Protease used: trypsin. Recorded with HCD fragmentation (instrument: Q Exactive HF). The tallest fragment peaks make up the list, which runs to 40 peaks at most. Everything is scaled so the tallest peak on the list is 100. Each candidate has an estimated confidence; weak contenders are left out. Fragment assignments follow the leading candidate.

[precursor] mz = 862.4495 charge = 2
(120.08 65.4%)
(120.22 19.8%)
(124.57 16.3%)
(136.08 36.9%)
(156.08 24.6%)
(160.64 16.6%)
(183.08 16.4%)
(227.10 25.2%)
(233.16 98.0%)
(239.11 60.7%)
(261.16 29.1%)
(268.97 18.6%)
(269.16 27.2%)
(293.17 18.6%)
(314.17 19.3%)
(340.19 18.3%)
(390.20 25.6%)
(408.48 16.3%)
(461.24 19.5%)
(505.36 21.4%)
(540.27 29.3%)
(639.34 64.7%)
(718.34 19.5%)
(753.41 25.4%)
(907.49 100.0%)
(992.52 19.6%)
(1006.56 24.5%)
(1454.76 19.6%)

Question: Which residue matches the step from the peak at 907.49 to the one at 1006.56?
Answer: Subtraction gives 99.07, which matches the residue mass of valine (V) (99.07).

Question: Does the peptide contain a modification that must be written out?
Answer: No reportable modification.

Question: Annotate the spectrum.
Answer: 156.08 y1, 269.16 y2, 907.49 y8, 1006.56 y9, 261.16 b2, 390.20 b3, 461.24 b4, 718.34 b6, 233.16 a2, 227.10 int. PE, 314.17 int. IEA, 340.19 int. PEL, 540.27 int. PELEA, 639.34 int. PELEAV, 120.08 imm. F

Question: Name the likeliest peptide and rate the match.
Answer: FIEAEQVPELEAVLH [0.99]

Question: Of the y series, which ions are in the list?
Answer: y1, y2, y8 and y9.

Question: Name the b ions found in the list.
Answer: b2, b3, b4 and b6.